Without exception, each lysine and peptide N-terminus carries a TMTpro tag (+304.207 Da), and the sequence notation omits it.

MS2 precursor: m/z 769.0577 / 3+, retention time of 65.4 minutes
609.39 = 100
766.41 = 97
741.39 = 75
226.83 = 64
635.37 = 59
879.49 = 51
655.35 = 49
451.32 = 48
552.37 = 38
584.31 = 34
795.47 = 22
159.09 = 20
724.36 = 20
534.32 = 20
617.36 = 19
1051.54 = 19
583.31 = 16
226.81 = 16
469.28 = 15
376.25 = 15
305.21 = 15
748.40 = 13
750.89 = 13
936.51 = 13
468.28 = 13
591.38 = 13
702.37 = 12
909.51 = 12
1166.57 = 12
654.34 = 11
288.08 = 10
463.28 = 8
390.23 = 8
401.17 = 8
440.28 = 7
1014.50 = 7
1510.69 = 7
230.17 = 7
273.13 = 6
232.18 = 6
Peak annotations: 451.32 (y1 +K), 552.37 (y2 +T), 609.39 (y3 +G), 795.47 (y4 +W), 909.51 (y5 +N), 376.25 (b1 +A), 463.28 (b2 +S), 534.32 (b3 +A), 635.37 (b4 +T), 766.41 (b5 +M), 879.49 (b6 +I), 936.51 (b7 +G), 1051.54 (b8 +D), 1166.57 (b9 +D), 1510.69 (b12 +ETN), 591.38 (y3-18), 617.36 (b4-18), 748.40 (b5-18), 288.08 (int. GDD), 401.17 (int. IGDD), 159.09 (W immonium), 305.21 (whole tag)
Proposed peptides:
1. ASATMIGDDETNWGTK 0.99
Calculated mass: 2304.1553 Da
Share of listed intensity explained: 62%
Bonds covered: 14 of 15
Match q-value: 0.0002
Precursor neutral mass: 2304.151 Da
Stretches of unproven order: E10-T11

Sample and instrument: Digestion protease: trypsin. The spectra were recorded on Orbitrap Fusion Lumos.